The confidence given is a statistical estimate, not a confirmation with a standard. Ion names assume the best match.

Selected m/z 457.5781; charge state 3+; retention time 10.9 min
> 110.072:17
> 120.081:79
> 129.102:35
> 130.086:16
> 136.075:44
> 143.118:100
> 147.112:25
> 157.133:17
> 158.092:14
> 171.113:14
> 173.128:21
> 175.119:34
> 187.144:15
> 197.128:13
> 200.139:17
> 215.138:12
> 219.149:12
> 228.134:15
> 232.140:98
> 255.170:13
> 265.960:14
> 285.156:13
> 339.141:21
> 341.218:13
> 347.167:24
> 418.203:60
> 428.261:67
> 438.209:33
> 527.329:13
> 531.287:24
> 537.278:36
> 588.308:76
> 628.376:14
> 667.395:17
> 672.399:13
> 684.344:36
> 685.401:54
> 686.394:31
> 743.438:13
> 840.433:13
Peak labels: y1 at 175.119, y2 at 232.140, y3 at 347.167, y4 at 418.203, y5 at 531.287, y6 at 588.308, b3 at 339.141, b4 at 438.209, b5 at 537.278, b6 at 684.344, b8 at 840.433, y1-NH3 at 158.092, internal-GL-CO at 143.118, internal-GL at 171.113, internal-VGLA at 341.218, imm. H at 110.072, imm. F at 120.081
Best candidate: GSH[Carbamidomethyl]VVFVGLADGR
Probability: 45%
Other contenders: [Carbamidomethyl]-GSHVVFVGLADGR [30%]
The fragments leave the site open.
Precursor neutral mass: 1369.712 Da

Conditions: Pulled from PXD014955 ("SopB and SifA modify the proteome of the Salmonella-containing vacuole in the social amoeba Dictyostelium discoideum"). The study covers Dictyostelium discoideum and Salmonella enterica subsp. enterica serovar Typhimurium str. 14028S. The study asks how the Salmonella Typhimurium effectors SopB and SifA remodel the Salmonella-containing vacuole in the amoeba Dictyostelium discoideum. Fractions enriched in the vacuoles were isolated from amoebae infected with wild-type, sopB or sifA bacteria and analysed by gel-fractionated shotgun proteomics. Experimental condition: fraction: gel slice 5. Digestion protease: trypsin. Precursors were fragmented using HCD; instrument: Q Exactive.